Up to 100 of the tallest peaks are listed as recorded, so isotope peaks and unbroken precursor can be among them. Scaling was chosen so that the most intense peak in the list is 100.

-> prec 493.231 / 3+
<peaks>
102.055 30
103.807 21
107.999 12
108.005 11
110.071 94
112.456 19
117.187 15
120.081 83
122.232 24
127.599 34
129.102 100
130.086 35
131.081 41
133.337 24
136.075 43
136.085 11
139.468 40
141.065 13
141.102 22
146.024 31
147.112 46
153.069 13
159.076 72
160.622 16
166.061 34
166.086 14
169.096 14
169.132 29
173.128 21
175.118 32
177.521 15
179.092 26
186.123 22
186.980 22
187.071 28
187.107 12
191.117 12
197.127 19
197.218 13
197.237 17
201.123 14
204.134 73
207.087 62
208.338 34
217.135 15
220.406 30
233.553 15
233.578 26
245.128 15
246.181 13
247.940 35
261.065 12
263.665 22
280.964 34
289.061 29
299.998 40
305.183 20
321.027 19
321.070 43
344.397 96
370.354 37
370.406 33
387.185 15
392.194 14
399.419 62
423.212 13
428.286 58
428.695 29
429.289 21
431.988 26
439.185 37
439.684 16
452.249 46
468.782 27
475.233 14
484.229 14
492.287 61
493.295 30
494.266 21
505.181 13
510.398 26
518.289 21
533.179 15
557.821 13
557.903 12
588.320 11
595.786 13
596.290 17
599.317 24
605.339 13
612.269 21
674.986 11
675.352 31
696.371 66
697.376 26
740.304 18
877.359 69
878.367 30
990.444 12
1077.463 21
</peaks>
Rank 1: TGELSIHC[Cysteinyl]TELR, likely, 75%
Annotated peaks:
175.118	y1
518.289	y4
740.304	y5
877.359	y6
439.185	y6(2+)
990.444	y7
1077.463	y8
595.786	y9(2+)
159.076	b2
141.065	b2-18
131.081	a2
102.055	imm(E)
110.071	imm(H)
439.684	y6(2+)+i
596.290	y9(2+)+i
878.367	y6+i

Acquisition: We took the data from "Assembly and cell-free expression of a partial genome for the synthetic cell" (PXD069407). Experimental condition: material: cell-free expression reaction (PURE system); time: 16 h at 37 °C; extract: tryptic digest. The proteins underwent trypsin digestion. Data acquired on Q Exactive.